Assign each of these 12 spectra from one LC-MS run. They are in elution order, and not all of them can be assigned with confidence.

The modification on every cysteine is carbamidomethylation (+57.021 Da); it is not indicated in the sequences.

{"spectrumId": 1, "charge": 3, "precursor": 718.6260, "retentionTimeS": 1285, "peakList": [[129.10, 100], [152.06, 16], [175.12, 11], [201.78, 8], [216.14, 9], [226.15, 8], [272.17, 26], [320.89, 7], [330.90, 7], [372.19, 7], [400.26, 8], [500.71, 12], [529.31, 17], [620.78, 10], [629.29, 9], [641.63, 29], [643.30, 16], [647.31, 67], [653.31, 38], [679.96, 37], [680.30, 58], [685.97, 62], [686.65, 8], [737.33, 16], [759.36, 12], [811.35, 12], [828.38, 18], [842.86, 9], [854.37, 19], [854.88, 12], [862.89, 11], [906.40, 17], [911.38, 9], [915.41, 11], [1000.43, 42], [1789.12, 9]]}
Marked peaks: y1 at 175.12, y2 at 272.17, y3 at 400.26, y4 at 529.31, y6 at 759.36, y14²⁺ at 842.86, b2 at 216.14, y7-H3PO4 at 828.38, y9-H3PO4 at 1000.43, y9-H3PO4²⁺ at 500.71, y11-H3PO4²⁺ at 629.29, y13-H3PO4²⁺ at 737.33, b4-H3PO4 at 372.19, prec-H3PO4³⁺ at 685.97
Candidate: KSSS[Phospho]ISEEKGDS[Phospho]DDEKPR
Est. probability: 0.45
Competing matches: KSS[Phospho]SISEEKGDS[Phospho]DDEKPR 0.35; KS[Phospho]SSISEEKGDS[Phospho]DDEKPR 0.15
Protein: Apoptotic chromatin condensation inducer in the nucleus (ACIN1, Q9UKV3)

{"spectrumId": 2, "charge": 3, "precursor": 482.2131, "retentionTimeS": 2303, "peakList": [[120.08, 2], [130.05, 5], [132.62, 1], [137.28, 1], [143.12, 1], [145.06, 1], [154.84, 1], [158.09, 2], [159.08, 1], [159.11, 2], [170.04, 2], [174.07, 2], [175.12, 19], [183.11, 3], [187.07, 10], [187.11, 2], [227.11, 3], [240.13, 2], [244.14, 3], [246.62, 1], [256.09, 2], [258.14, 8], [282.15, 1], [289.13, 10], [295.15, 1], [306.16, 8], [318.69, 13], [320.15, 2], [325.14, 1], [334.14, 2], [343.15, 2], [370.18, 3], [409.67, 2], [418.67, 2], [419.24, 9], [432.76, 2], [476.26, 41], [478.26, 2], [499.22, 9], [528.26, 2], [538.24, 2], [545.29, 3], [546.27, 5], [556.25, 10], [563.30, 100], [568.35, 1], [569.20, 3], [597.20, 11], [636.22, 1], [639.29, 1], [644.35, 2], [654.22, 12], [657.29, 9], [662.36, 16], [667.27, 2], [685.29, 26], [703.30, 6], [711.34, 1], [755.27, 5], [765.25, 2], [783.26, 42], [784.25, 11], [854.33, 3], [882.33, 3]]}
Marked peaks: y1 at 175.12, y2 at 306.16, y3 at 419.24, y4 at 476.26, y5 at 563.30, y5²⁺ at 282.15, y6 at 662.36, b2 at 244.14, b5 at 597.20, b6 at 654.22, b7 at 783.26, b8 at 882.33, y1-NH3 at 158.09, y2-NH3 at 289.13, y5-H2O at 545.29, y5-NH3 at 546.27, y6-H2O at 644.35, b2-NH3 at 227.11, b4-H3PO4 at 370.18, b5-H3PO4 at 499.22, b6-H3PO4 at 556.25, b6-H2O at 636.22, b7-H3PO4 at 685.29, b7-H2O at 765.25, b7-H3PO4²⁺ at 343.15, a5 at 569.20, a7 at 755.27, a8 at 854.33, internal SG at 145.06, internal GE-CO at 159.08, internal VS-CO at 159.11, internal GE at 187.07, internal VS at 187.11, internal SGL-H2O at 240.13, internal SGL at 258.14
Candidate: SRS[Phospho]GEGEVSGLMR
Est. probability: 0.98
Competing matches: none in contention
Explained intensity: 82%
Protein: Transcription intermediary factor 1-beta (TRIM28, Q13263)
Order taken from the database: S1-R2, S3-E5

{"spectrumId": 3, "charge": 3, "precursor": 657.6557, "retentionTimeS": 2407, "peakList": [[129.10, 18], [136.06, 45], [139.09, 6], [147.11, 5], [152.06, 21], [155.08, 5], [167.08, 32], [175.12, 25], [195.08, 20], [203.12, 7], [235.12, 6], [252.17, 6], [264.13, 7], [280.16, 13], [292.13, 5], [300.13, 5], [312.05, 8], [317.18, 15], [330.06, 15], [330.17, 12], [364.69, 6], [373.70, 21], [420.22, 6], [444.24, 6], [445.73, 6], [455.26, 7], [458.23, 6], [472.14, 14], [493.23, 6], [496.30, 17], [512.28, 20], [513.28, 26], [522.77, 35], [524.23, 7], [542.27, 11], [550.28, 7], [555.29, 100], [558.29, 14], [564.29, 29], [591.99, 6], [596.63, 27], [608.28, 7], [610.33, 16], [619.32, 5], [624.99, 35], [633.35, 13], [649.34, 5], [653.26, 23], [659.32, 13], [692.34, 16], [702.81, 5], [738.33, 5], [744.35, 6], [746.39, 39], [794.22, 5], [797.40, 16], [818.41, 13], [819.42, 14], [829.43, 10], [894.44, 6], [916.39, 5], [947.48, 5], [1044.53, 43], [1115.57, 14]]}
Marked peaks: y1 at 175.12, y4 at 496.30, y5 at 633.35, y5²⁺ at 317.18, y7 at 819.42, y8²⁺ at 445.73, y9 at 947.48, y10 at 1044.53, y10²⁺ at 522.77, y11 at 1115.57, y11²⁺ at 558.29, y13²⁺ at 692.34, y15²⁺ at 797.40, y16³⁺ at 564.29, b14²⁺ at 738.33, b3-H3PO4 at 280.16, b8-H3PO4 at 829.43, prec-H3PO4³⁺ at 624.99, internal MAP at 300.13, internal PLHMA at 550.28
Candidate: LS[Phospho]PPLHMAPGAGEHHLAR
Est. probability: 0.90
Competing matches: none in contention
Explained intensity: 34%
Protein: RNA-binding protein MEX3B (MEX3B, Q6ZN04)
Order taken from the database: L1-S2, P4-L5, H6-M7, G12-E13, H15-A17

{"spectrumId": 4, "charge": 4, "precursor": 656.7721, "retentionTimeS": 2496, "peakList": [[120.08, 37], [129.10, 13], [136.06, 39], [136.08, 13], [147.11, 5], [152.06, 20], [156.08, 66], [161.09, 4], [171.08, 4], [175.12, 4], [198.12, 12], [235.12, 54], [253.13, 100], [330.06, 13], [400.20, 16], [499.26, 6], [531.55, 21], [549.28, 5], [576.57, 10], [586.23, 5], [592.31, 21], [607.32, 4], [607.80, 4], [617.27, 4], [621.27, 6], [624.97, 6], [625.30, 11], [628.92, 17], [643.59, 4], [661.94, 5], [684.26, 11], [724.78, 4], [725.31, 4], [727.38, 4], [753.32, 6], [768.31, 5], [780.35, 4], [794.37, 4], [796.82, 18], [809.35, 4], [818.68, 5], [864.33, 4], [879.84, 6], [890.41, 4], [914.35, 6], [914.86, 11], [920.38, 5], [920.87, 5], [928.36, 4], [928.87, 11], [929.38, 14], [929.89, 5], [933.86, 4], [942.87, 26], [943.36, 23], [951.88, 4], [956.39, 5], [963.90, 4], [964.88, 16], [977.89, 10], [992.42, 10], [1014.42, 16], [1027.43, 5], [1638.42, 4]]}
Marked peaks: y1 at 156.08, y2 at 253.13, y3 at 400.20, y4 at 499.26, y6 at 727.38, y2-H2O at 235.12, b2-H3PO4 at 171.08, b16-H3PO4²⁺ at 964.88, b17-H3PO4²⁺ at 1014.42, immonium F at 120.08, immonium Y at 136.08
Candidate: TS[Phospho]VSRPCSCTHEHDYEVVFPH
Est. probability: 0.40
Competing matches: T[Phospho]SVSRPCSCTHEHDYEVVFPH 0.30; TSVSRPCS[Phospho]CTHEHDYEVVFPH 0.05; TSVS[Phospho]RPCSCTHEHDYEVVFPH 0.05; none of these 0.20
Protein: Germinal center-associated signaling and motility-like protein (GCSAML, Q5JQS6)

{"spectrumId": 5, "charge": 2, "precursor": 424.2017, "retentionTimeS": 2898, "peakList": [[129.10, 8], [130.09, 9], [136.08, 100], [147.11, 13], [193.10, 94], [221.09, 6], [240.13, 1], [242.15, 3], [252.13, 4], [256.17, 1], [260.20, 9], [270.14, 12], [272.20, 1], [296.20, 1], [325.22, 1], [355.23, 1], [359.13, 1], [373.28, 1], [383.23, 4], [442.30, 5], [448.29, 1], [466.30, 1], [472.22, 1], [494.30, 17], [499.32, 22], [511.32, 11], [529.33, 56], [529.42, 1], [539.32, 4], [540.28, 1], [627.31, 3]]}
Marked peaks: y1 at 147.11, y2 at 260.20, y3 at 373.28, y4 at 540.28, y5 at 627.31, b2 at 221.09, y1-H2O at 129.10, y1-NH3 at 130.09, y4-H3PO4 at 442.30, y5-H3PO4 at 529.33, a2 at 193.10, immonium Y at 136.08
Candidate: GYSS[Phospho]LLK
Est. probability: 0.95
Competing matches: none in contention
Explained intensity: 77%
Protein: Probable ATP-dependent RNA helicase DDX5 (DDX5, P17844)
Order taken from the database: G1-Y2

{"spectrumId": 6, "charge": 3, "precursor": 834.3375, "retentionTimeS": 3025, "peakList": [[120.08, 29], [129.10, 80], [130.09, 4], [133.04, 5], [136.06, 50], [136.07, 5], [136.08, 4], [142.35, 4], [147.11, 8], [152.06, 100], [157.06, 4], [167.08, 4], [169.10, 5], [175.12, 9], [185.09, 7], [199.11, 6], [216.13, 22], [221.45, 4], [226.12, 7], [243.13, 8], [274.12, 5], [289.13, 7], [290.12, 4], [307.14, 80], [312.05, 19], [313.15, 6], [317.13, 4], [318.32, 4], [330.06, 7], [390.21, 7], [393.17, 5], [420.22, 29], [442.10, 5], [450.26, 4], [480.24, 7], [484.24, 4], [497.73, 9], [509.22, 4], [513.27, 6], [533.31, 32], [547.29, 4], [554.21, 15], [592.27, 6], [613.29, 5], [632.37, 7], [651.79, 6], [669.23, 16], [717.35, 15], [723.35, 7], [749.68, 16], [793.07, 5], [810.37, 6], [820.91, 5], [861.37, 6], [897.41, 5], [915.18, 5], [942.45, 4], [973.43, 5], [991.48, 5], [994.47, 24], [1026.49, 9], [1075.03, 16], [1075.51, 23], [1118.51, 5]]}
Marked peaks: y1 at 147.11, y2 at 307.14, y3 at 420.22, y4 at 533.31, y5 at 632.37, y1-H2O at 129.10, y1-NH3 at 130.09, y2-H2O at 289.13, y2-NH3 at 290.12, internal PPEDDD at 669.23, immonium F at 120.08, immonium C(cam) at 133.04, immonium Y at 136.08
Candidate: FSKPPEDDDANS[Phospho]Y[Phospho]ENVLICK
Est. probability: 0.50
Competing matches: FS[Phospho]KPPEDDDANS[Phospho]YENVLICK 0.20; FS[Phospho]KPPEDDDANSY[Phospho]ENVLICK 0.15
Protein: Linker for activation of T-cells family member 2 (LAT2, Q9GZY6)

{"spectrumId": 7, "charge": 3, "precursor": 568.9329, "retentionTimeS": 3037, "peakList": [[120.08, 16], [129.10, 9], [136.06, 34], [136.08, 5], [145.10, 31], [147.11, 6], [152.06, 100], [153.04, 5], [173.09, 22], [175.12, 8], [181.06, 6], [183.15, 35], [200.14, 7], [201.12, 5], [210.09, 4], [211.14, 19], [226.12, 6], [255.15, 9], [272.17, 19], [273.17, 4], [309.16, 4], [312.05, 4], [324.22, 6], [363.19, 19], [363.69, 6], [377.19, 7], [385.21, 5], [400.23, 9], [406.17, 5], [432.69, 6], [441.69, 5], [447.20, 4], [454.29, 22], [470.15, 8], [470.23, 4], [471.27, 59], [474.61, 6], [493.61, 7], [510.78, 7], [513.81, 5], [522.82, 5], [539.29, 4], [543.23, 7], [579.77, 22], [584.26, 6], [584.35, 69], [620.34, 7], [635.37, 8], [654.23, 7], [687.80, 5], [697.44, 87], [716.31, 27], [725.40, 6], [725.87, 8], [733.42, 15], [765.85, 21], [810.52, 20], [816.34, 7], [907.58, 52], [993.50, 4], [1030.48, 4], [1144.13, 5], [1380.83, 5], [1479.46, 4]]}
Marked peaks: y1 at 175.12, y2 at 272.17, y3 at 400.23, y4 at 471.27, y5 at 584.35, y6 at 697.44, y7 at 810.52, y8 at 907.58, y8²⁺ at 454.29, y9²⁺ at 522.82, y11²⁺ at 635.37, y12²⁺ at 725.87, b13²⁺ at 765.85, y2-NH3 at 255.15, internal PL-CO at 183.15, internal PL at 211.14, internal PQ at 226.12
Candidate: SS[Phospho]T[Phospho]PQHPLLLAQPR
Est. probability: 0.55
Competing matches: S[Phospho]ST[Phospho]PQHPLLLAQPR 0.30; S[Phospho]S[Phospho]TPQHPLLLAQPR 0.10
Protein: Histone-lysine N-methyltransferase, H3 lysine-79 specific (DOT1L, Q8TEK3)

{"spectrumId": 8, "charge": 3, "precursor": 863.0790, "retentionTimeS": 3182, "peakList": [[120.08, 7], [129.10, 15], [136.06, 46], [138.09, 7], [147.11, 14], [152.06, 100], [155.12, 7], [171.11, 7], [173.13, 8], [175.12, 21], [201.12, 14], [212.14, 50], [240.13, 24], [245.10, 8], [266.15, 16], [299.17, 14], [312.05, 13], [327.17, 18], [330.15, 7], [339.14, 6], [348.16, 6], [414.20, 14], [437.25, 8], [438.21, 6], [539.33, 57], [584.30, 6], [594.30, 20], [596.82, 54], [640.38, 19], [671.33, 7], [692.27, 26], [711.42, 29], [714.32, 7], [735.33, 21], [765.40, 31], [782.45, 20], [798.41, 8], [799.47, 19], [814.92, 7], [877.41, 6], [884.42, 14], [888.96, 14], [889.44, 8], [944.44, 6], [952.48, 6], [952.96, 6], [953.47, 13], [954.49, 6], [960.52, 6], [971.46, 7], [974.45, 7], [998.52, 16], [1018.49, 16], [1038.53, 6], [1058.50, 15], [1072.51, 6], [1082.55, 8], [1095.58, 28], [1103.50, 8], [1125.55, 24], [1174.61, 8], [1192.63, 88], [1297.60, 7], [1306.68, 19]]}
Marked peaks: y1 at 175.12, y5 at 539.33, y6 at 640.38, y7 at 711.42, y8 at 782.45, y10 at 998.52, y11 at 1095.58, y12 at 1192.63, y12²⁺ at 596.82, y13 at 1306.68, y17²⁺ at 888.96, y18²⁺ at 953.47, y20²⁺ at 1038.53, y22²⁺ at 1125.55, y12-H2O at 1174.61, b3-H3PO4 at 240.13, b4-H3PO4 at 327.17, b5-H3PO4 at 414.20, b7-H3PO4 at 584.30, b13-H3PO4 at 1297.60, internal GL at 171.11, internal IS-CO at 173.13, internal IS at 201.12, internal SHN at 339.14, internal VSHN at 438.21, immonium F at 120.08
Candidate: GS[Phospho]ISSGLEFVSHNPPSEAATPPVAR
Est. probability: 0.65
Competing matches: GSIS[Phospho]SGLEFVSHNPPSEAATPPVAR 0.20; GSISS[Phospho]GLEFVSHNPPSEAATPPVAR 0.10
Protein: Ataxin-2 (ATXN2, Q99700)

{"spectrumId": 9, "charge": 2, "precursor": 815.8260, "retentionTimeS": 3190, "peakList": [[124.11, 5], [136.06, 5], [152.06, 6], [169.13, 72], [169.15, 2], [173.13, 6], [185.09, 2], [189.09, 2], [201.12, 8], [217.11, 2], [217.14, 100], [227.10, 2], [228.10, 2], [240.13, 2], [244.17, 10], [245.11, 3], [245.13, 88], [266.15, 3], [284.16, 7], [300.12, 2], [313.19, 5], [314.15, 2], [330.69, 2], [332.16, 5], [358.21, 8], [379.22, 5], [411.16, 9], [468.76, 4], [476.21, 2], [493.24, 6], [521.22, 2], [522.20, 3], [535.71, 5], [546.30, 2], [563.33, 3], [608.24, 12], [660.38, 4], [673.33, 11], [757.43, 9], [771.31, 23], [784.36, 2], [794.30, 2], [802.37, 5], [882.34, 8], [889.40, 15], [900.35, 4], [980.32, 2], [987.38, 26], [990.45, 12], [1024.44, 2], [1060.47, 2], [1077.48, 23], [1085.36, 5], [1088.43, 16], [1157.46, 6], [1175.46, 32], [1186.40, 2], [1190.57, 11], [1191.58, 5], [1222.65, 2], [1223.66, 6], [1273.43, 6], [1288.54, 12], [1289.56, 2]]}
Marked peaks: y2 at 244.17, y3 at 411.16, y8 at 1085.36, y9 at 1186.40, y10 at 1273.43, b2 at 245.13, b3 at 358.21, b5 at 546.30, y3-H3PO4 at 313.19, y4-H2O at 521.22, y4-NH3 at 522.20, y5-H3PO4 at 608.24, y6-H3PO4 at 771.31, y7-H3PO4 at 900.35, y7-H2O at 980.32, y8-H3PO4 at 987.38, y9-H3PO4 at 1088.43, y10-H3PO4 at 1175.46, y11-H3PO4 at 1288.54, a2 at 217.14, internal LS-CO at 173.13, internal ST at 189.09, internal LS at 201.12, internal MLS-H2O at 314.15, internal MLS at 332.16
Candidate: LMLSTSEYS[Phospho]QS[Phospho]PK
Est. probability: 0.95
Competing matches: none in contention
Explained intensity: 59%
Protein: TP53-binding protein 1 (TP53BP1, Q12888)
Order taken from the database: L1-M2, S6-Q10, P12-K13

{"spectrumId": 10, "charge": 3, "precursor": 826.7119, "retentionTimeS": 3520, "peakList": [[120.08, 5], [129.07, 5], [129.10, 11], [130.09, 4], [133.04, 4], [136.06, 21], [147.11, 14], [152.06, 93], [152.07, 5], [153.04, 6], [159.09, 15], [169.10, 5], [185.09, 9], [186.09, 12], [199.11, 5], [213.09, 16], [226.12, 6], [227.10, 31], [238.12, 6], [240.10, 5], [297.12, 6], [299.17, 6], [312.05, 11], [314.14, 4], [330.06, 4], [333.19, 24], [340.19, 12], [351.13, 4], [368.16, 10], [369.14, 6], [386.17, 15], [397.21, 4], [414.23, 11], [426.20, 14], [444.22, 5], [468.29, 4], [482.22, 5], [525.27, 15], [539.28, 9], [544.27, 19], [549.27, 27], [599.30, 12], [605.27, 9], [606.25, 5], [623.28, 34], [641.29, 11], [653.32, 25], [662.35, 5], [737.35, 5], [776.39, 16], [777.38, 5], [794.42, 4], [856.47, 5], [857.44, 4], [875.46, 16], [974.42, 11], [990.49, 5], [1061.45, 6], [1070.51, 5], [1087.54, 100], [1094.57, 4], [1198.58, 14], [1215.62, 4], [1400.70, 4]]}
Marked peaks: y1 at 147.11, y2 at 333.19, y4 at 549.27, y5 at 662.35, y6 at 776.39, y7 at 875.46, y8 at 990.49, y9 at 1087.54, y9²⁺ at 544.27, y1-H2O at 129.10, y1-NH3 at 130.09, y3-H2O at 444.22, y7-H2O at 857.44, y9-NH3 at 1070.51, y10-NH3 at 1198.58, y10-H2O²⁺ at 599.30, b4-H3PO4 at 386.17, b7-H3PO4 at 641.29, internal LGQ at 299.17, internal GQQ at 314.14, internal PEL at 340.19, internal PELG at 397.21, internal VNIS at 414.23, internal PDVN at 426.20, internal PSAPE at 482.22, internal PELGQ at 525.27, internal PDVNI at 539.28, internal PELGQQ at 653.32, immonium W at 159.09
Candidate: QSST[Phospho]PSAPELGQQPDVNISEWK
Est. probability: 0.45
Competing matches: QSS[Phospho]TPSAPELGQQPDVNISEWK 0.20; QS[Phospho]STPSAPELGQQPDVNISEWK 0.20; QSSTPS[Phospho]APELGQQPDVNISEWK 0.15
Protein: Phosphorylase b kinase regulatory subunit beta (PHKB, Q93100)

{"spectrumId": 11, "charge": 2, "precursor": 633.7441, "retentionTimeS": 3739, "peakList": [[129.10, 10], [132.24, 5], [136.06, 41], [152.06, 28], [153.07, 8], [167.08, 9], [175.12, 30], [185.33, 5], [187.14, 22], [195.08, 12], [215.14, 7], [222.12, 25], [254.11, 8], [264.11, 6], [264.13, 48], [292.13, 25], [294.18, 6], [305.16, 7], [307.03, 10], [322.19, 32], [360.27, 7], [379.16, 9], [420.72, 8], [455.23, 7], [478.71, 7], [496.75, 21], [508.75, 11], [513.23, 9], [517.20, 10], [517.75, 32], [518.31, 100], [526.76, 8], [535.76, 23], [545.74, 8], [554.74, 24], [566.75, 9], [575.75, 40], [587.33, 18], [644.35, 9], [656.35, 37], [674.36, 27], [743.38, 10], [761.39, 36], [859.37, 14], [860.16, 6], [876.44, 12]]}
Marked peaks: y1 at 175.12, y2 at 322.19, y4 at 518.31, y7 at 859.37, y8²⁺ at 478.71, y2-NH3 at 305.16, y5-H3PO4 at 587.33, y6-H3PO4 at 674.36, y7-H3PO4 at 761.39, y9-H3PO4²⁺ at 513.23
Candidate: [Acetyl]-TS[Phospho]PSSS[Phospho]PVFR
Est. probability: 0.95
Competing matches: none in contention
Explained intensity: 33%
Protein: Transient receptor potential cation channel subfamily V member 2 (TRPV2, Q9Y5S1)
Order taken from the database: T1-S2, S4-S6, P7-V8

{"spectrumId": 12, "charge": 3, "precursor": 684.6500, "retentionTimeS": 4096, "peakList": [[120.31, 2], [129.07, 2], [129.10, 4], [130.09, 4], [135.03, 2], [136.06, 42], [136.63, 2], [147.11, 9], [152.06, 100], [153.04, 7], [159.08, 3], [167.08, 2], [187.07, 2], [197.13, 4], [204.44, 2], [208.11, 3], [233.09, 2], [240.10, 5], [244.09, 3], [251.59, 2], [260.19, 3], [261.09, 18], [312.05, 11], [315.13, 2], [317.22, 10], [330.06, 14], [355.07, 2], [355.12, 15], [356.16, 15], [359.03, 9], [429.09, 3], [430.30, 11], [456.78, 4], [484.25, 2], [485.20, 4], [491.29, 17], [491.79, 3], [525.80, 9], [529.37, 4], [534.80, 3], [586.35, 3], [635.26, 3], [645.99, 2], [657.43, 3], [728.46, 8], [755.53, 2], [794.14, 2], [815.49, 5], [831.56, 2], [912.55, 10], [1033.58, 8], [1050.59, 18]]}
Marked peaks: y1 at 147.11, y2 at 260.19, y3 at 317.22, y4 at 430.30, y5 at 529.37, y6 at 657.43, y7 at 728.46, y8 at 815.49, y9 at 912.55, y9²⁺ at 456.78, b3 at 356.16, b4 at 485.20, y1-H2O at 129.10, y1-NH3 at 130.09, y10-H3PO4²⁺ at 491.29, y11-H3PO4²⁺ at 534.80, a2 at 197.13, internal QDA at 315.13
Candidate: [Gln->pyro-Glu]-QLMEQDASSS[Phospho]PSAQVIGLK
Est. probability: 0.90
Competing matches: [Gln->pyro-Glu]-QLMEQDASS[Phospho]SPSAQVIGLK 0.05
Explained intensity: 28%
Protein: Oxysterol-binding protein-related protein 3 (OSBPL3, Q9H4L5)
Order taken from the database: Q1-M3, Q5-S10

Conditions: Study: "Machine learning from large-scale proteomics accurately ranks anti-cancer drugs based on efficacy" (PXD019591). The sample was sourced from Homo sapiens. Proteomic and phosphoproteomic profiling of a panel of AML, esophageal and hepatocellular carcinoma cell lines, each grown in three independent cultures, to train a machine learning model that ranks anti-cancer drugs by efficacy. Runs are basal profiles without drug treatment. Proteolysis: trypsin. Note that the data were acquired on Q Exactive Plus with HCD fragmentation.